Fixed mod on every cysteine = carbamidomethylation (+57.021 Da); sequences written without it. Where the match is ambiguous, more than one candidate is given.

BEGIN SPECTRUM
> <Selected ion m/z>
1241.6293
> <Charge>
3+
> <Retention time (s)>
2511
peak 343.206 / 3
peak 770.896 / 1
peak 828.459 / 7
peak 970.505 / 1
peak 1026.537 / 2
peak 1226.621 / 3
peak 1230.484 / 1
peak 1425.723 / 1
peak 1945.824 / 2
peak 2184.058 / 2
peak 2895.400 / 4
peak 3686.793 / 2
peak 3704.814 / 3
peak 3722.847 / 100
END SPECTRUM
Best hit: REPSFASPASLEPGLPSDVLFTSTCTFPSSTLPAR
Confidence in the match: toss-up
Neutral mass: 3721.866 Da
Annotation: 343.21 = y3, 828.46 = y8, 2184.06 = y20, 2895.40 = b27, 3722.85 = precursor

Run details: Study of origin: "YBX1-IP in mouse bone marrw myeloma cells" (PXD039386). Biological source: Mus musculus. Sample details: material: bone marrow myeloma cells; treatment: immunoprecipitation with anti-YBX1 antibody; extract: YBX1 immunoprecipitate, in-gel trypsin digest. The digest was prepared with trypsin. Peptides were fragmented with CID and the spectra were recorded on Q Exactive HF.